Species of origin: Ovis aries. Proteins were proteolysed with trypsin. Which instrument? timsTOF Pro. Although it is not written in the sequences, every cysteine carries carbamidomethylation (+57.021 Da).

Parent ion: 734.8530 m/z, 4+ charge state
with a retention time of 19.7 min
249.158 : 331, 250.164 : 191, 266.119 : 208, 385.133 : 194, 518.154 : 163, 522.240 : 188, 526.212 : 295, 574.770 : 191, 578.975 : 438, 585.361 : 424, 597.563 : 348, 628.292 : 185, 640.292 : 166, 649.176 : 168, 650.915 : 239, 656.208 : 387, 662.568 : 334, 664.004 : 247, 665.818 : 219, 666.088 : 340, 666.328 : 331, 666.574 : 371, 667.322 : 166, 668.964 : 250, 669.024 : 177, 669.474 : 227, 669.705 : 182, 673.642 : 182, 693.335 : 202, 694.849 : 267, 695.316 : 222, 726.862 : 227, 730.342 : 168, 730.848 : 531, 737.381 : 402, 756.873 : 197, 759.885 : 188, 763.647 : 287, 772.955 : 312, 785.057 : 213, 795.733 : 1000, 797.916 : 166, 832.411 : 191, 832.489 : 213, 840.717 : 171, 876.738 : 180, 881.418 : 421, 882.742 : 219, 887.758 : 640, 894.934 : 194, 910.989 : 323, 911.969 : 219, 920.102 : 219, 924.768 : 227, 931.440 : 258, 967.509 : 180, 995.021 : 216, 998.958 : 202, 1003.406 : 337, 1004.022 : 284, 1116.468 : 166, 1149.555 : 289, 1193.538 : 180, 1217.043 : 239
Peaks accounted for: 585.36 -> y5 | 574.77 -> y9(2+) | 759.89 -> y12(2+) | 967.51 -> y16(2+) | 669.02 -> y17(3+) | 795.73 -> y20(3+) | 665.82 -> y22(4+) | 1003.41 -> b8 | 1116.47 -> b9 | 894.93 -> b15(2+) | 887.76 -> b22(3+) | 249.16 -> a2 | 730.34 -> precursor-18(4+) | 526.21 -> internal ICDH
Ranking: {"YICDHQDALSSKLKECCDKPVLEK": "90%"}
Theoretical neutral mass: 2935.3878 Da | Precursor error: -1.7 ppm | Explained intensity: 26% | Bonds covered: 9 of 23 | Precursor neutral mass: 2935.383 Da